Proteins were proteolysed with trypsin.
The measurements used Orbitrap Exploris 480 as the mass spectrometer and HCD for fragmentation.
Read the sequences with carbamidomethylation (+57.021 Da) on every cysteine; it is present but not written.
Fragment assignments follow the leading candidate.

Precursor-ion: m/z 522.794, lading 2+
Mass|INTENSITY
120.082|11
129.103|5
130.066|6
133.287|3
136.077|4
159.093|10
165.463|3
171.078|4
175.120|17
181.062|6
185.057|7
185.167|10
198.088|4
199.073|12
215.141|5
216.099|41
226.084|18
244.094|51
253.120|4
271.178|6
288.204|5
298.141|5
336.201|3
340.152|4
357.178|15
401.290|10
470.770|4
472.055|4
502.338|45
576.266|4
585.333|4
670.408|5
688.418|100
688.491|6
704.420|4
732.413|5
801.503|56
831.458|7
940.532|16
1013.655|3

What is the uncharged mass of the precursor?
In daltons, 1043.573, from (m/z − 1.00728) × 2.

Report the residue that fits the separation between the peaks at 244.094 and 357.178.
Delta = 113.084; match: leucine or isoleucine (L/I) (residue mass 113.084).

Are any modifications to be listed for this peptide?
The answer is no.

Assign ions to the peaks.
175.120 y1; 288.204 y2; 401.290 y3; 502.338 y4; 688.418 y5; 801.503 y6; 244.094 b2; 357.178 b3; 271.178 y2-NH3; 670.408 y5-H2O; 336.201 y5-NH3^2; 226.084 b2-H2O; 340.152 b3-NH3; 216.099 a2; 215.141 TL internal; 159.093 immonium W

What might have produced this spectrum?
1) NELWTLLR	near certain, 99%

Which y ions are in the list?
y1, y2, y3, y4, y5 and y6.